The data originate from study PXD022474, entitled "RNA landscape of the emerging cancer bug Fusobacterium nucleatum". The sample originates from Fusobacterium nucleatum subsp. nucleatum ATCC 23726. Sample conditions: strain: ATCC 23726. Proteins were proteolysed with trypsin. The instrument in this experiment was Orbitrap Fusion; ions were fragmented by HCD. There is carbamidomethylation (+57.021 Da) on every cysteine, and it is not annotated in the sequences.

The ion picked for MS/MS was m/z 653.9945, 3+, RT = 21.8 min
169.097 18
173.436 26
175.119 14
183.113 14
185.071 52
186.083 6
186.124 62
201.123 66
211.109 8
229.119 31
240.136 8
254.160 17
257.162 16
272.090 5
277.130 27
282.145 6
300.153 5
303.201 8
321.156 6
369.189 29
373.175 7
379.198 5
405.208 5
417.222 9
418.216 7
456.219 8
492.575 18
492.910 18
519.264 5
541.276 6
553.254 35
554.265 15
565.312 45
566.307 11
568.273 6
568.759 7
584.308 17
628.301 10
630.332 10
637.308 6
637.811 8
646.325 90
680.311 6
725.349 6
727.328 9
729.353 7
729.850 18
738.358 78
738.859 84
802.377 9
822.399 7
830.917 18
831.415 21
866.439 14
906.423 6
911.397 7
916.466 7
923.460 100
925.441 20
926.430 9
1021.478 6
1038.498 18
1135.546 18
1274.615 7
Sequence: EVAPAW[+15.9949]RPNGSVDVQYR
Reliability: 0.65
Alternative assignments: EVAPAWRP[+15.9949]NGSVDVQYR 0.10
Precursor neutral mass: 1958.962 Da
Peak annotations (first sequence): 169.097 = internal AP, 175.119 = y1, 201.123 = a2, 211.109 = b2-H2O, 229.119 = b2, 240.136 = internal APA, 254.160 = internal RP, 282.145 = b3-H2O, 300.153 = b3, 321.156 = y2-NH3, 379.198 = b4-H2O, 519.264 = b9++, 565.312 = y4, 738.358 = y12-NH3++, 738.859 = y12-NH3++ isotope, 822.399 = y14-NH3++, 830.917 = y14++, 831.415 = y14++ isotope, 866.439 = y7